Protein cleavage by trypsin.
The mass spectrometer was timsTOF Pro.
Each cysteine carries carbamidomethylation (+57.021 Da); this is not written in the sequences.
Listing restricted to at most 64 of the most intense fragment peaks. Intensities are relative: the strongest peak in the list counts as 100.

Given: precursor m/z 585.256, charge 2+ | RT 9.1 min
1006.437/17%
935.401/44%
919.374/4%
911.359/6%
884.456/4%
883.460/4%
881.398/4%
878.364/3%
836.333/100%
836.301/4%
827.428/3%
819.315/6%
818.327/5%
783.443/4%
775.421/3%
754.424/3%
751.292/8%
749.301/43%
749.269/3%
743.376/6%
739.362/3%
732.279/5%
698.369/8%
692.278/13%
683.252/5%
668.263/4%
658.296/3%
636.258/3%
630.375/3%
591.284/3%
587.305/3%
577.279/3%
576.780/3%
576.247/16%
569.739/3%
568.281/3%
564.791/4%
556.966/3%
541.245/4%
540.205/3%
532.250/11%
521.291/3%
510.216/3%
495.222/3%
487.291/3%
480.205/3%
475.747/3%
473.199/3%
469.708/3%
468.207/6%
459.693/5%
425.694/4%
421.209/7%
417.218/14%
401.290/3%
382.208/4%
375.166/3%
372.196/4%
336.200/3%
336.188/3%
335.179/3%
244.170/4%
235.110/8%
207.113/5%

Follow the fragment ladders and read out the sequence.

Neutral mass 1168.497 Da (precursor m/z 585.256, 2+).

y series, read from the C-terminus, beginning at water plus a proton (19.018):
y? 417.218: +398.200 = unidentified residues
y? 532.250: +115.032 = D
y? 692.278: +160.028 = C(+57.02)
y? 749.301: +57.023 = G
y? 836.333: +87.032 = S
y? 935.401: +99.068 = V
y? 1006.437: +71.036 = A
How far from the last y ion to MH+? 163.07 = Y

Start at 1.007 (a proton) and follow the b series from the N-terminus:
b2 235.110: +234.103 = a gap that may be A + Y, or F + S, or H + P (this step gives no order)
b? 421.209: +186.099 = a gap that may be W, or S + V (this step gives no order)

Together the steps give YAVSGCD[gap 398.200], with each open stretch written as its mass.

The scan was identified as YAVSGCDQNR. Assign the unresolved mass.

QNR accounts for the 398.200 gap (calc. 398.203).
Calculated mass 1168.493 Da; observed 1168.497 Da.

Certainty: 0.99
Ions assigned: y7 (836.333) | y8 (935.401) | y6 (749.301) | y9 (1006.437) | precursor-H2O^2+ (576.247) | y3 (417.218) | y5 (692.278) | y4 (532.250) | b2 (235.110) | b4 (421.209) | y8^2+ (468.207) | a2 (207.113) | y8-NH3^2+ (459.693) | y6-NH3 (732.279) | y7-H2O (818.327)